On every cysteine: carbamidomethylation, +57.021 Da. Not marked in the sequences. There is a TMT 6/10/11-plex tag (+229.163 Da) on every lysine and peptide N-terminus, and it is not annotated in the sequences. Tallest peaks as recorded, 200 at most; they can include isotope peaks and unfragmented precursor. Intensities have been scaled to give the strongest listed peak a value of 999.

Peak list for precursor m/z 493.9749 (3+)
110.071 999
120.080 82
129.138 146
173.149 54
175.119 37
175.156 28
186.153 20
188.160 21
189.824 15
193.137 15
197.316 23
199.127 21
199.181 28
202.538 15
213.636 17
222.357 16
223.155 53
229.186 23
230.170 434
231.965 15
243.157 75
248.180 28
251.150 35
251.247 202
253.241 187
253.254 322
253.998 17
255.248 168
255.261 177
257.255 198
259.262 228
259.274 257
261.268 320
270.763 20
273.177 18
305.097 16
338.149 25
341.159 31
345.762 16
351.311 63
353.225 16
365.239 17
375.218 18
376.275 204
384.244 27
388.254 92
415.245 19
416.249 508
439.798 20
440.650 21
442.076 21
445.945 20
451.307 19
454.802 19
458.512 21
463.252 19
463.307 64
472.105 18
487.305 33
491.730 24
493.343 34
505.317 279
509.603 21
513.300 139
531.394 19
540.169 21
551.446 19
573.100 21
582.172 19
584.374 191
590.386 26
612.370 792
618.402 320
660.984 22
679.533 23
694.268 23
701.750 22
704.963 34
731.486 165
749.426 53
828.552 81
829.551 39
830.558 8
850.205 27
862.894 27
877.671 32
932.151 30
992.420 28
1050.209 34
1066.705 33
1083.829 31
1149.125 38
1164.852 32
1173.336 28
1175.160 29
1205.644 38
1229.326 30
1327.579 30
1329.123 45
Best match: WPVHLLEK [high, 99%]
Modified residues: only the fixed ones | Backbone bonds with an ion: 7 of 7
Peaks accounted for: y(1)+ = 376.275 | y(2)+ = 505.317 | y(3)+ = 618.402 | y(4)+ = 731.486 | b(1)+ = 416.249 | b(2)+ = 513.300 | b(3)+ = 612.370 | b(4)+ = 749.426 | b(4)++ = 375.218 | y(2)-H2O+ = 487.305 | a(1)+ = 388.254 | a(3)+ = 584.374 | int. HL-CO = 223.155 | int. HL = 251.150 | imm H = 110.071 | cleaved tag = 230.170 | tag reporter = 129.138

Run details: The sample under study is from Mytilus galloprovincialis. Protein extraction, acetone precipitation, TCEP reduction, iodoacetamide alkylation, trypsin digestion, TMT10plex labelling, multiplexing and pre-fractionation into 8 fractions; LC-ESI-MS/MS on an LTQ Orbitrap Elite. Sample details: material: oocytes; multiplexed conditions: seawater control, DMSO 1.5 M, ethylene glycol 1.5 M, each cryoprotectant with flash freezing or monitored slow freezing; fraction: 8. Protease used: trypsin. Data were collected on LTQ Orbitrap Elite.